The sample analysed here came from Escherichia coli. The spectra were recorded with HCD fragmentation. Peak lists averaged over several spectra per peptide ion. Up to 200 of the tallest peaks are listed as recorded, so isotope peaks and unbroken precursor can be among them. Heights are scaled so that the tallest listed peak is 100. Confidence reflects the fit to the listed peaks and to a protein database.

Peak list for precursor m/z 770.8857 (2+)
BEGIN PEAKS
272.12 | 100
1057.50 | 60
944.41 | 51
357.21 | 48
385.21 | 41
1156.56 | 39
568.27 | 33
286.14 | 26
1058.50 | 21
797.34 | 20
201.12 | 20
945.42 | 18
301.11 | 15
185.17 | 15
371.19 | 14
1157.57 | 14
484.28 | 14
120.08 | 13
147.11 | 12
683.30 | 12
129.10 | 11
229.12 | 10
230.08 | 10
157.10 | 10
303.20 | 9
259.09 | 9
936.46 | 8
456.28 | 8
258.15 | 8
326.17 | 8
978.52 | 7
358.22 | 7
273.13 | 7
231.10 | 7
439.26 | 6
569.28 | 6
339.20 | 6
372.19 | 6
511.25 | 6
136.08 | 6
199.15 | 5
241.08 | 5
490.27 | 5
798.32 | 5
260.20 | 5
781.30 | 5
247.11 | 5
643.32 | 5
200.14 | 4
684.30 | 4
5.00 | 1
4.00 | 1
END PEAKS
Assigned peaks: 147.11 is y1, 303.20 is y3, 511.25 is y4, 568.27 is y5, 683.30 is y6, 797.34 is y7, 944.41 is y8, 1057.50 is y9, 1156.56 is y10, 157.10 is b2, 272.12 is b3, 385.21 is b4, 484.28 is b5, 129.10 is a2, 357.21 is a4, 456.28 is a5, 201.12 is internal DI-CO, 229.12 is internal DI, 230.08 is internal ND, 286.14 is internal GDI, 120.08 is imm F, 136.08 is imm Y, 273.13 is b3 isotope, 358.22 is a4 isotope, 569.28 is y5 isotope, 684.30 is y6 isotope, 945.42 is y8 isotope, 1058.50 is y9 isotope, 1157.57 is y10 isotope
ID: VGDIVIFNDGY[Nitro]GVK, very strong, 99%
Molecular formula: C69H105N17O23
Calculated monoisotopic mass: 1539.7569 Da
Explained intensity: 81%
Species: Escherichia coli
Order not fixed by the main ion series: V1-G2, G12-V13